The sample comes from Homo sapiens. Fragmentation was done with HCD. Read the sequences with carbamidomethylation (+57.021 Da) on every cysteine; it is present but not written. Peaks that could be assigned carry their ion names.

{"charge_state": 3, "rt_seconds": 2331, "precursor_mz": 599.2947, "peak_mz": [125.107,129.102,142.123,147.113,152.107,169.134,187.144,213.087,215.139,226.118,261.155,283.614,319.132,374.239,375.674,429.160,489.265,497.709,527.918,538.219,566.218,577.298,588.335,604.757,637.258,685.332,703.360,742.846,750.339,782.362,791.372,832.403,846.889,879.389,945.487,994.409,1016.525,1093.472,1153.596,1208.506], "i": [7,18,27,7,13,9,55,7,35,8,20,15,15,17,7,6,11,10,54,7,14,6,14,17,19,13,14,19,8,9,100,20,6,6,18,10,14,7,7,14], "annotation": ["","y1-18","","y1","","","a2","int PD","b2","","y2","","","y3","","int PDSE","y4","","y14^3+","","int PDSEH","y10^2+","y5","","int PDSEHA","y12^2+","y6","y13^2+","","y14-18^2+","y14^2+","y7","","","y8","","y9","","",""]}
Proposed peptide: LTPDSEHALEDVDLNK
Conf.: 99%
Molecular formula: C76H122N20O30 | Theoretical neutral mass: 1794.8636 Da | Mass error: -0.7 ppm | Explained intensity: 72% | Source protein: tRNA methyltransferase 10 homolog B (TRMT10B, Q6PF06) | Taxon: Homo sapiens | Measured neutral mass: 1794.862 Da | Order not shown by the fragments: L1-T2, S5-E6